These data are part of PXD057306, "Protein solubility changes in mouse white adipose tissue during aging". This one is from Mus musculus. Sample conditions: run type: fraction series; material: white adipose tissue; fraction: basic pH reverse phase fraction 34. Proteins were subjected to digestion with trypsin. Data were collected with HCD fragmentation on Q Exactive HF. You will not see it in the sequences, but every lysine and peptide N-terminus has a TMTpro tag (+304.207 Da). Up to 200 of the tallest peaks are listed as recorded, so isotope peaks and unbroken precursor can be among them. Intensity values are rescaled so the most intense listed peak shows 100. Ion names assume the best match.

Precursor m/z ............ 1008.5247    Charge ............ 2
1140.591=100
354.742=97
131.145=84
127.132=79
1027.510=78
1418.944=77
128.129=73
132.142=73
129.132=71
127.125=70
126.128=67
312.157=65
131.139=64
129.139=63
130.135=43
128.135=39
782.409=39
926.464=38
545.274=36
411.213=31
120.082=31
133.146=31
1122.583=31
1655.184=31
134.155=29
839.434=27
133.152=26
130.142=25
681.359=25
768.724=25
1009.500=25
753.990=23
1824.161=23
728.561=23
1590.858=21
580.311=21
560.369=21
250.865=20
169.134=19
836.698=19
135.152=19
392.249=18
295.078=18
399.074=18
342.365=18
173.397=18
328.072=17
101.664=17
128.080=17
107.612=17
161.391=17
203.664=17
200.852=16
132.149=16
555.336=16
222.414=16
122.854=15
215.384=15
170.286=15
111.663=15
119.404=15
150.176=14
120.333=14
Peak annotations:
392.25 b1+ +S
580.31 b3+ +GM
681.36 b4+ +T
782.41 b5+ +T
839.43 b6+ +G
926.46 b7+ +S
1027.51 b8+ +T
1140.59 b9+ +L
1122.58 b9-H2O+
312.16 int PVD
120.08 Imm-F
126.13 reporter ion
127.13 reporter ion
127.13 reporter ion
128.13 reporter ion
128.14 reporter ion
129.13 reporter ion
129.14 reporter ion
130.14 reporter ion
130.14 reporter ion
131.14 reporter ion
131.15 reporter ion
132.14 reporter ion
132.15 reporter ion
133.15 reporter ion
133.15 reporter ion
134.16 reporter ion
135.15 reporter ion
Possible sequences:
- SGMTTGSTLPVDGGFLAT: probable
Chemical formula: C81[13C]7H143N19[15N]2O30S; Calculated mass: 2015.0206 Da; Precursor error: +7.1 ppm; Cleavages seen: 8 of 17; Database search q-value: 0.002; Protein match: L-xylulose reductase (Dcxr, Q91X52); Protein positions: 227-244; Neutral mass: 2015.035 Da